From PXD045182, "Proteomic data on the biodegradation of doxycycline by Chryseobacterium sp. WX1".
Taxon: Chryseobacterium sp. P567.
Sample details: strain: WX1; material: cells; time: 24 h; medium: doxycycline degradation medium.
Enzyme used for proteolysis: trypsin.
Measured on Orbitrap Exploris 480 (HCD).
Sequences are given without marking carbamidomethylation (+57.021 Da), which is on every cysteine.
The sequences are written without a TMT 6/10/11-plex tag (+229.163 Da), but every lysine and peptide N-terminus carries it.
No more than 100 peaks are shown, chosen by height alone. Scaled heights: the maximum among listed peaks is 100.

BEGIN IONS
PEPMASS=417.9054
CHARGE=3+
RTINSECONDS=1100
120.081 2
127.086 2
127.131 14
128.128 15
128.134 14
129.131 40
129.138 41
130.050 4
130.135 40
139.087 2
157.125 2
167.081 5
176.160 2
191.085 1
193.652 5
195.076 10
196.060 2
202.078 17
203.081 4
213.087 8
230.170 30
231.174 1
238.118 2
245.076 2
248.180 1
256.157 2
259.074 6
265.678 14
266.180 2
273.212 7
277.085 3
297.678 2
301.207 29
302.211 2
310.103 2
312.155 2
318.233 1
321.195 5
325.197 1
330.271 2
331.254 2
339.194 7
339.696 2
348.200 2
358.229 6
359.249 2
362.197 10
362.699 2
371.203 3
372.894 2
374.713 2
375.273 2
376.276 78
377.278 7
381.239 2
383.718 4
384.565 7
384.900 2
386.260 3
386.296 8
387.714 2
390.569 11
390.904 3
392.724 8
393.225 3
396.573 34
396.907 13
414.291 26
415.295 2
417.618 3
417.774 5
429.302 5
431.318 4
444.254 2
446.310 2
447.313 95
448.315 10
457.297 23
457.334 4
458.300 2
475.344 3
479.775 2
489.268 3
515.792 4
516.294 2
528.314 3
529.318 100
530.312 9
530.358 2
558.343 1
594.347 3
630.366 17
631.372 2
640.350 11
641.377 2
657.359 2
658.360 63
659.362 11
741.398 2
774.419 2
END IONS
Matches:
1) AIDEM[Oxidation]AK | 0.99
Mods: oxidation on M5 | Calculated mass: 1250.6946 Da | Mass error: -0.2 ppm | Bonds covered: 6 of 6 | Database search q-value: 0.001 | Protein match: Small ribosomal subunit protein bS18 (rpsR, A0A1Z3W0Y0) | Residues: 2-8 | Precursor neutral mass: 1250.694 Da | Residues whose order the peaks leave open: none
Peak annotations: 127.131 is reporter ion | 128.128 is reporter ion | 128.134 is reporter ion | 129.131 is reporter ion | 129.138 is reporter ion | 130.135 is reporter ion | 230.170 is intact tag | 231.174 is intact tag iso1 | 245.076 is internal DE | 259.074 is internal EM[Oxidation]-H2O | 265.678 is y3-CH4SO 2+ | 266.180 is y3-CH4SO 2+ iso1 | 273.212 is a1 | 277.085 is internal EM[Oxidation] | 297.678 is y3 2+ | 301.207 is b1 | 302.211 is b1 iso1 | 359.249 is y1-NH3 | 362.197 is y4 2+ | 362.699 is y4 2+ iso1 | 376.276 is y1 | 377.278 is y1 iso1 | 386.296 is a2 | 396.573 is parent-CH4SO 3+ | 396.907 is parent-CH4SO 3+ iso1 | 414.291 is b2 | 415.295 is b2 iso1 | 429.302 is y2-H2O | 447.313 is y2 | 448.315 is y2 iso1 | 529.318 is b3 | 594.347 is y3 | 630.366 is a4 | 631.372 is a4 iso1 | 640.350 is b4-H2O | 658.360 is b4 | 659.362 is b4 iso1 | 741.398 is b5-CH4SO | 774.419 is y5-CH4SO